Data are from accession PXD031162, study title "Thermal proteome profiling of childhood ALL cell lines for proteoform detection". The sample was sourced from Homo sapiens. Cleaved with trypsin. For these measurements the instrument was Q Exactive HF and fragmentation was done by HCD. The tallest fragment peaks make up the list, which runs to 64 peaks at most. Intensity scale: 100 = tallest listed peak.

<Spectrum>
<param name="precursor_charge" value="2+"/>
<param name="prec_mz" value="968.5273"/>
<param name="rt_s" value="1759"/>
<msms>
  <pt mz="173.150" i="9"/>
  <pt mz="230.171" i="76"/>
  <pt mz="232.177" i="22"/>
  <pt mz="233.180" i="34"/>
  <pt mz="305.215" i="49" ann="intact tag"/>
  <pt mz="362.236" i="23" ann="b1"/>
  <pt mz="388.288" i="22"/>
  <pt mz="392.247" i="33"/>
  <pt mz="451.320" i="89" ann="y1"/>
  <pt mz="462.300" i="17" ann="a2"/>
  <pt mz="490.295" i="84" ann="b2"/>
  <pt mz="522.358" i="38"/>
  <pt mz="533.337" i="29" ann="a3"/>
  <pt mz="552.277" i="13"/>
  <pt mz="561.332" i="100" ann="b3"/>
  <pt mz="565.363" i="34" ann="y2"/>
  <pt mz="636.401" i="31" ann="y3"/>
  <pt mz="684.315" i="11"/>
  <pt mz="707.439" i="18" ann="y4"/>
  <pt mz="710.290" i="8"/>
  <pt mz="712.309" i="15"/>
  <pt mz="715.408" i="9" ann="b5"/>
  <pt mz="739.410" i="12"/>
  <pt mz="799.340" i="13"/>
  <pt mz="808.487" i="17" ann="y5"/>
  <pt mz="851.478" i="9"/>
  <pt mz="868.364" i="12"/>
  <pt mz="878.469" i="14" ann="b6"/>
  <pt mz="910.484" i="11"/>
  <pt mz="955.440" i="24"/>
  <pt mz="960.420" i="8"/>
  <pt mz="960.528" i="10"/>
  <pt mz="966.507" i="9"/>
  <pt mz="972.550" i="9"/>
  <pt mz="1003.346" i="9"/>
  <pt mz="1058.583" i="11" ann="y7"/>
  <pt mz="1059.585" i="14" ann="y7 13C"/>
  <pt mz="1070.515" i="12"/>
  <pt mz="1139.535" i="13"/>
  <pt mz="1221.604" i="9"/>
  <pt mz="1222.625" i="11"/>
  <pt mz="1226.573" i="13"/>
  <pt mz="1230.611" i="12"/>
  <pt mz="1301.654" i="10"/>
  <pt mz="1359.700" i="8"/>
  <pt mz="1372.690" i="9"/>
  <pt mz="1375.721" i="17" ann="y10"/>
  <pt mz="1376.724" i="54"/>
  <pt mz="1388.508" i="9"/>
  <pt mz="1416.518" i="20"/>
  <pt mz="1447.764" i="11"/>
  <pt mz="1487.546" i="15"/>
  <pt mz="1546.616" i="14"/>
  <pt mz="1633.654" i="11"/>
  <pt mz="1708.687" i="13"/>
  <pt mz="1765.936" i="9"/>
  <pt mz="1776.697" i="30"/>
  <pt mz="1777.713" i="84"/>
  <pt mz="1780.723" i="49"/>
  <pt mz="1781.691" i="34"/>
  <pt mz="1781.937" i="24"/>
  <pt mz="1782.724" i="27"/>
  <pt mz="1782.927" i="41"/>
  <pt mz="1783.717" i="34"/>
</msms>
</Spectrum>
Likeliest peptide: (+304.21)-GQAPGYSYTAANK(+304.21)
Estimated confidence: very high, 99%
Modifications: a TMTpro tag on the N-terminus and a TMTpro tag on K13; Chemical formula: C74[13C]14H136N18[15N]4O26; Calculated mass: 1935.0347 Da; Precursor mass error: +2.7 ppm; Matched intensity: 36%; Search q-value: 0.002; Taxon: Homo sapiens; Observed mass: 1935.040 Da; Specificity: one end was not made by the enzyme; Order not fixed by the main ion series: P4-G5, S7-Y8